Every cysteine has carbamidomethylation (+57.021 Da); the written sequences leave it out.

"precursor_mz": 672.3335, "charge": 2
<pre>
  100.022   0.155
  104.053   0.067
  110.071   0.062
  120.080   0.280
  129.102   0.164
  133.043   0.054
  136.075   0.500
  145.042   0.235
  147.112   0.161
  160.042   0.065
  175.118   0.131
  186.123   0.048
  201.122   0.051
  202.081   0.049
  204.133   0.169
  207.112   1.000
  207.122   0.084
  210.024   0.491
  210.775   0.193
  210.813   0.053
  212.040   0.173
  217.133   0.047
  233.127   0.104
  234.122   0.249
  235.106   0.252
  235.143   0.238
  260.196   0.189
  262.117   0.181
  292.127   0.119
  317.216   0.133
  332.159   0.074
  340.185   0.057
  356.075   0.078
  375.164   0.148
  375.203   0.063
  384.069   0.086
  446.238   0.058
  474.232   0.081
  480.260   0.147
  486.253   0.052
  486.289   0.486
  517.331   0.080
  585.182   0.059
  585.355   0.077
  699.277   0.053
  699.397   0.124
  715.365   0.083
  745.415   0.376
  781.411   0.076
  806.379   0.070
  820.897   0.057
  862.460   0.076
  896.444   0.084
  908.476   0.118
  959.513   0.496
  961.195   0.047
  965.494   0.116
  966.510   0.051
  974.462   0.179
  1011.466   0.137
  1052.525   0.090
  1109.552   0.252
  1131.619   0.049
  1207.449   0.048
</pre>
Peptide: SFGSGYGGNSLLGK
Probability: 99%
Chemical formula: C59H90N16O20
Calculated monoisotopic mass: 1342.6517 Da
Explained intensity: 40%
Cleavages seen: 9 of 13
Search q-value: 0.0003
Order not shown by the fragments: S1-F2, G7-N9, S10-L11
Fragment assignments:
- 147.112: y1
- 204.133: y2
- 317.216: y3
- 517.331: y5
- 745.415: y8
- 908.476: y9
- 965.494: y10
- 1052.525: y11
- 1109.552: y12
- 235.106: b2
- 292.127: b3
- 129.102: y1-18
- 186.123: y2-18
- 207.112: a2
- 202.081: GSG internal
- 120.080: imm F
- 136.075: imm Y

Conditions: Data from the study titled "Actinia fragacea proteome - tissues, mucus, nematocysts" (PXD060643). organism=Actinia fragacea. Sample details: extract: SDT buffer protein extract, trypsin digest. The peptides result from digestion with trypsin. For these measurements the instrument was Q Exactive HF.